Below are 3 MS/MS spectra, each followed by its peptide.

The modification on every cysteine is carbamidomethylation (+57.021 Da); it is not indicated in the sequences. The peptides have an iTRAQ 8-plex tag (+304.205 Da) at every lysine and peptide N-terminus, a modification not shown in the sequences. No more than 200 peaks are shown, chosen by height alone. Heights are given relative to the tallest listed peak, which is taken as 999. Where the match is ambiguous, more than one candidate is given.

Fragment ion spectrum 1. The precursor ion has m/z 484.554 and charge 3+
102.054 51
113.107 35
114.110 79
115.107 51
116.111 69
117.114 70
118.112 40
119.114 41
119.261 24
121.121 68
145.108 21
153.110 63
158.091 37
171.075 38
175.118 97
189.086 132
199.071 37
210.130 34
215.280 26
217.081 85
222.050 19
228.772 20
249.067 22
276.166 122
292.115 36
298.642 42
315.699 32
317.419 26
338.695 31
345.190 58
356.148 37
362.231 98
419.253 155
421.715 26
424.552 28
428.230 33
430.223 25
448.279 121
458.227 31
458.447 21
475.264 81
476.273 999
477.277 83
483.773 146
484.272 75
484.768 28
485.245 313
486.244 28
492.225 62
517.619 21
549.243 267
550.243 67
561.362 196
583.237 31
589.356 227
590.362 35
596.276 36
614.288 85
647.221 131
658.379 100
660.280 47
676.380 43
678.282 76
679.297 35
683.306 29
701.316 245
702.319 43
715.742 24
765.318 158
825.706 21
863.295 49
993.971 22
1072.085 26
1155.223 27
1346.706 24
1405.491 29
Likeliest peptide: GGGLSEGM[Oxidation]S[Phospho]TR (prob. 95%); else GGGLSEGM[Oxidation]ST[Phospho]R (prob. 5%)
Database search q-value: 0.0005
Taxon: Phaeodactylum tricornutum
Observed mass: 1450.640 Da
Assigned peaks (top candidate): 175.118 (y1 +R); 276.166 (y2 +T); 647.221 (y5 +GM[Oxidation]S[Phospho]); 863.295 (y7 +SE); 362.231 (b1 +G); 419.253 (b2 +G); 476.273 (b3 +G); 589.356 (b4 +L); 676.380 (b5 +S); 158.091 (y1-NH3); 345.190 (y3-H3PO4); 492.225 (y4-H3PO4); 549.243 (y5-H3PO4); 678.282 (y6-H3PO4); 765.318 (y7-H3PO4); 658.379 (b5-H2O); 448.279 (a3); 561.362 (a4); 189.086 (internal SE-CO); 199.071 (internal SE-H2O); 217.081 (internal SE); 102.054 (Imm-E); 113.107 (reporter ion); 114.110 (reporter ion); 115.107 (reporter ion); 116.111 (reporter ion); 117.114 (reporter ion); 118.112 (reporter ion); 119.114 (reporter ion); 121.121 (reporter ion); 477.277 (b3 13C); 550.243 (y5-H3PO4 13C); 590.362 (b4 13C)

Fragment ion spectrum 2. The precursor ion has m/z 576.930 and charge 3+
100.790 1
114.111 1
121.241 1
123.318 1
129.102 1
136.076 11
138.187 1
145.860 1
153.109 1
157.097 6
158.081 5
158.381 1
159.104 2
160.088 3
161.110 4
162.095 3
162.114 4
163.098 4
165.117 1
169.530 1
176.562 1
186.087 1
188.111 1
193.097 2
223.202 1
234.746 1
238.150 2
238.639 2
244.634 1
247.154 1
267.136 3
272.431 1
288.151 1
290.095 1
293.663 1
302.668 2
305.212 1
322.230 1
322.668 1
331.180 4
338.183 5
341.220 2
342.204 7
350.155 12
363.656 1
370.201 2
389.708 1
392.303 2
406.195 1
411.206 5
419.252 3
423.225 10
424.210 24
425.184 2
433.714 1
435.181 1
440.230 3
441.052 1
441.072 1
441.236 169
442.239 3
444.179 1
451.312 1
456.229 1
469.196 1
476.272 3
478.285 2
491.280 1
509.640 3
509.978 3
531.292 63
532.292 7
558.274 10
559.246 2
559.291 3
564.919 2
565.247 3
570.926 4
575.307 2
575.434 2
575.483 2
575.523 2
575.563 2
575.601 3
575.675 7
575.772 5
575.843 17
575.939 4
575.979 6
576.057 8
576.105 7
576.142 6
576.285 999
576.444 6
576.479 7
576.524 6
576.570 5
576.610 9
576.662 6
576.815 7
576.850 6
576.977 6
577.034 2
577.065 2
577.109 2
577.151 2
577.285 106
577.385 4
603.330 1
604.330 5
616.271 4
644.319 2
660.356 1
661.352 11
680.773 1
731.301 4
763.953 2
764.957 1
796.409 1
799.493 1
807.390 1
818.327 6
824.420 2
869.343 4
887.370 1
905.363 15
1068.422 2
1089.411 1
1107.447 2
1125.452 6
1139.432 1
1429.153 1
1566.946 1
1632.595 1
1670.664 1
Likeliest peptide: NGQGYSSDYDYR (prob. 99%)
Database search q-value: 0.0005
Taxon: Phaeodactylum tricornutum
Observed mass: 1727.768 Da
Assigned peaks: 338.183 (y2 +YR); 616.271 (y4 +YD); 731.301 (y5 +D); 818.327 (y6 +S); 905.363 (y7 +S); 1068.422 (y8 +Y); 1125.452 (y9 +G); 419.252 (b1 +N); 476.272 (b2 +G); 604.330 (b3 +Q); 661.352 (b4 +G); 824.420 (b5 +Y); 444.179 (y7-H2O++); 1107.447 (y9-H2O); 644.319 (b4-NH3); 807.390 (b5-NH3); 570.926 (precursor-H2O+++); 136.076 (Imm-Y); 305.212 (intact tag); 114.111 (reporter ion)

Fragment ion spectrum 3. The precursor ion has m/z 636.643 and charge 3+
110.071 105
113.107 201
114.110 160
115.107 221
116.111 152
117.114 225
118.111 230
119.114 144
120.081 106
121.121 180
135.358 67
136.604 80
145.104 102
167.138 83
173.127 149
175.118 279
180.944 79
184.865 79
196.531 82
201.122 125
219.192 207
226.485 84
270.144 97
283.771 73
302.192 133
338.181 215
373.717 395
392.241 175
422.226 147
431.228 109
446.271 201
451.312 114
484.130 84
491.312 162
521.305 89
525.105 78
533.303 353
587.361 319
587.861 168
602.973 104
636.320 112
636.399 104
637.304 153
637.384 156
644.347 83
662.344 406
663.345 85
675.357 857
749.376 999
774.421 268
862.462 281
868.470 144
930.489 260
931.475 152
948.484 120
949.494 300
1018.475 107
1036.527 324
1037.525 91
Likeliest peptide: SVS[Phospho]DVSSLSESSLAR (prob. 99%)
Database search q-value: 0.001
Taxon: Phaeodactylum tricornutum
Observed mass: 1906.907 Da
Assigned peaks: 175.118 (y1 +R); 446.271 (y4 +SLA); 533.303 (y5 +S); 662.344 (y6 +E); 749.376 (y7 +S); 862.462 (y8 +L); 949.494 (y9 +S); 1036.527 (y10 +S); 392.241 (b1 +S); 491.312 (b2 +V); 931.475 (y9-H2O); 675.357 (b4-H3PO4); 774.421 (b5-H3PO4); 948.484 (b7-H3PO4); 173.127 (internal SL-CO); 201.122 (internal SL); 113.107 (reporter ion); 114.110 (reporter ion); 115.107 (reporter ion); 116.111 (reporter ion); 117.114 (reporter ion); 118.111 (reporter ion); 119.114 (reporter ion); 121.121 (reporter ion); 663.345 (y6 13C); 1037.525 (y10 13C)

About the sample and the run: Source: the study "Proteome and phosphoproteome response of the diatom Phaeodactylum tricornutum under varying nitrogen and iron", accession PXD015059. Source species: Phaeodactylum tricornutum. Digestion was done with trypsin. Spectrometer: LTQ Orbitrap Velos.